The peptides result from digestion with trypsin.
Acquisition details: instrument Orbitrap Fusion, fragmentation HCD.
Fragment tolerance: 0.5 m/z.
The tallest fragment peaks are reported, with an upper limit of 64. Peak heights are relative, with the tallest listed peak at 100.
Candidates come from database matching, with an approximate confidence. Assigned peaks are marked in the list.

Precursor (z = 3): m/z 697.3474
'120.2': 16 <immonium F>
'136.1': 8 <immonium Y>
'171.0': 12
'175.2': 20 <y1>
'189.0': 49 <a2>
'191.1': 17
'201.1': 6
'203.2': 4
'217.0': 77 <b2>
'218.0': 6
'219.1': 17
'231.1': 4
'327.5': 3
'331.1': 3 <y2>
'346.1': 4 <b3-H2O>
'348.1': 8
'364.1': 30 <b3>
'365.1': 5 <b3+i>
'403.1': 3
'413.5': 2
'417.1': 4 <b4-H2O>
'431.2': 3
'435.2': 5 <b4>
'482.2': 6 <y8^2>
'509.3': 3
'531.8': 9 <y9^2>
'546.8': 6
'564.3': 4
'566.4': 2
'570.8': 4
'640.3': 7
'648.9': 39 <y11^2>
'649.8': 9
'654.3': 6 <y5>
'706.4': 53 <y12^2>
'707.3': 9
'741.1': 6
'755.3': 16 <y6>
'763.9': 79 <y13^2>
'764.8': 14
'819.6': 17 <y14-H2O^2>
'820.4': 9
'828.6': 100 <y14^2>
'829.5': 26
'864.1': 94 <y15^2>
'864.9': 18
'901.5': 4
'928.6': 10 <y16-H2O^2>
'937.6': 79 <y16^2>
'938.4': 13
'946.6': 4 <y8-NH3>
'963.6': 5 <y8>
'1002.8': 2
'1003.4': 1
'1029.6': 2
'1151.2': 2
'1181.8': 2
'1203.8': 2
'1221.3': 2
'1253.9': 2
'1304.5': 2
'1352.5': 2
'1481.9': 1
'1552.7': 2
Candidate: SEFAEN(deam)DAYVHATPLIRR
Estimated probability: 99%
PTMs: deamidation on N6
Chemical formula: C92H140N26O30
Error: -1.2 ppm
Precursor neutral mass: 2089.020 Da
Residues whose order the peaks leave open: S1-E2, A8-Y9, H11-A12, P14-I16